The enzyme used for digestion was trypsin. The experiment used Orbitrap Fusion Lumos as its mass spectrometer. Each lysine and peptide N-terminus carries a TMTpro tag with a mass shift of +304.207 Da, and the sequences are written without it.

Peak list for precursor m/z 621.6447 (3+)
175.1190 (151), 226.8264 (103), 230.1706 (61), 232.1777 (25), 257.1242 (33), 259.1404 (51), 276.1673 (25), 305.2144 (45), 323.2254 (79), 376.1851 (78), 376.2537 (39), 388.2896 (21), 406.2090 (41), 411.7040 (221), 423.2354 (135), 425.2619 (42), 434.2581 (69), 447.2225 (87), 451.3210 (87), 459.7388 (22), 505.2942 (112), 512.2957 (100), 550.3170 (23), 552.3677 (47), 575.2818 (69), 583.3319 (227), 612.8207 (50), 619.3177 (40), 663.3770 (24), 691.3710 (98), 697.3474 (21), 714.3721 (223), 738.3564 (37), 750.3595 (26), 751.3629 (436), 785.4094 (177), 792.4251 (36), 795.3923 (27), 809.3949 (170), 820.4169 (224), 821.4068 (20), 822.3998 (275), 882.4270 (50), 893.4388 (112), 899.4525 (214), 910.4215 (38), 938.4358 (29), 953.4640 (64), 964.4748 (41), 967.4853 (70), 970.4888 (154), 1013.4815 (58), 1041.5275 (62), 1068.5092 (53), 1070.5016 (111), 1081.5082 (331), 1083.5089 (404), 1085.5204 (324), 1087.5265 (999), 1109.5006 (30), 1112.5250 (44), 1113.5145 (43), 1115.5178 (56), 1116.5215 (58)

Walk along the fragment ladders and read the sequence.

The neutral mass is 1861.912 Da for the 3+ precursor at m/z 621.6447.

y series, C-terminal end first, starting from the mass of water plus a proton (19.018):
y1 175.1190: +156.1012 = R
y3 425.2619: +250.1429 = a gap consistent with H + L/I
y4 512.2957: +87.0338 = S
y5 583.3319: +71.0362 = A
y6 714.3721: +131.0402 = M
y7 785.4094: +71.0373 = A
y8 899.4525: +114.0431 = N
y9 970.4888: +71.0363 = A
y10 1041.5275: +71.0387 = A
From: last y ion; to: whole peptide (MH+); difference: 821.39 = an unresolved gap

b ladder from the N-terminus, baseline proton = 1.007:
b1 376.2537: +375.2464 = A with the terminal +304.21
b2 505.2942: +129.0405 = E
b4 751.3629: +246.0687 = a gap consistent with D + M
b5 822.3998: +71.0369 = A
b6 893.4388: +71.0390 = A
b7 964.4748: +71.0360 = A

Combined: AE<246.0687>AAANAMAS<250.1429>R. These steps give only the mass of each gap.

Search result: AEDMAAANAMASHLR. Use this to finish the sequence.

246.0687 = DM (calculated 246.067)
250.1429 = HL (calculated 250.143)
The peptide's calculated mass is 1861.910 Da.

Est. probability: 99%
Assigned peaks:
751.3629,b4
822.3998,b5
583.3319,y5
714.3721,y6
899.4525,y8
785.4094,y7
970.4888,y9
175.1190,y1
893.4388,b6
505.2942,b2
512.2957,y4
953.4640,y9-NH3
1041.5275,y10
882.4270,y8-NH3
305.2144,tag ion
425.2619,y3
964.4748,b7
376.2537,b1
257.1242,int(AAN)
697.3474,y6-NH3